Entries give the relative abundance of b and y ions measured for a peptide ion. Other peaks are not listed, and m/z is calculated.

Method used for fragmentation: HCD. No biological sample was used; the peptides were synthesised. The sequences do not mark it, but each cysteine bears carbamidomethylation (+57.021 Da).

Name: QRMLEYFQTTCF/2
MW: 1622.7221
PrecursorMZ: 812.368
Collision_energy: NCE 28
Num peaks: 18
166.086 6 y1
285.167 7 b2
326.117 100 y2
411.202 3 b6^2+
416.207 4 b3
427.165 18 y3
484.737 7 b7^2+
528.212 7 y4
529.292 13 b4
548.766 8 b8^2+
599.290 9 b9^2+
649.814 2 b10^2+
658.334 40 b5
821.397 42 b6
968.466 45 b7
1096.524 49 b8
1197.572 19 b9
1298.620 26 b10

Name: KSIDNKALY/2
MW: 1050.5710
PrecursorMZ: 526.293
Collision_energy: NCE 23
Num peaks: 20
182.081 21 y1
216.134 7 b2
295.165 31 y2
329.218 5 b3
343.695 1 b6^2+
366.202 3 y3
379.214 7 b7^2+
418.729 1 y7^2+
435.756 100 b8^2+
444.245 24 b4
462.245 1 y8^2+
494.297 2 y4
558.288 5 b5
608.340 19 y5
686.383 12 b6
723.367 9 y6
757.420 21 b7
836.451 11 y7
870.504 9 b8
923.483 38 y8

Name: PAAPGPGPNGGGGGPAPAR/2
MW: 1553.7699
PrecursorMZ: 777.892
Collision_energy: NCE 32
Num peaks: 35
169.097 11 b2
175.119 2 y1
240.134 10 b3
246.156 1 y2
337.187 2 b4
343.209 5 y3
394.208 3 b5
414.246 1 y4
491.261 1 b6
504.254 5 y12^2+
511.299 1 y5
532.765 3 y13^2+
548.283 1 b7
568.320 1 y6
581.292 37 y14^2+
609.802 15 y15^2+
625.342 1 y7
658.329 100 y16^2+
682.363 2 y8
693.847 18 y17^2+
729.366 1 y18^2+
739.385 3 y9
759.378 1 b9
796.406 7 y10
910.449 1 y11
987.464 1 b13
1007.502 8 y12
1044.486 1 b14
1064.523 4 y13
1141.538 1 b15
1161.576 7 y14
1212.576 1 b16
1218.597 6 y15
1315.650 10 y16
1386.687 1 y17

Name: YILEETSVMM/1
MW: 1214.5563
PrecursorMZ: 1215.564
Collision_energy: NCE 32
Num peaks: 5
277.155 100 b2
281.099 23 y2
390.239 42 b3
519.281 38 b4
648.324 34 b5

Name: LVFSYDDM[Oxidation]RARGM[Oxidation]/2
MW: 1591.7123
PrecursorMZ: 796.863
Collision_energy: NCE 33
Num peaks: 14
166.053 21 y1
213.160 100 b2
223.075 5 y2
360.228 19 b3
377.178 52 y6^2+
379.176 7 y3
434.692 47 y7^2+
447.260 12 b4
450.213 11 y4
685.830 18 b11^2+
714.340 20 b12^2+
725.350 23 b6
753.349 9 y6
840.377 16 b7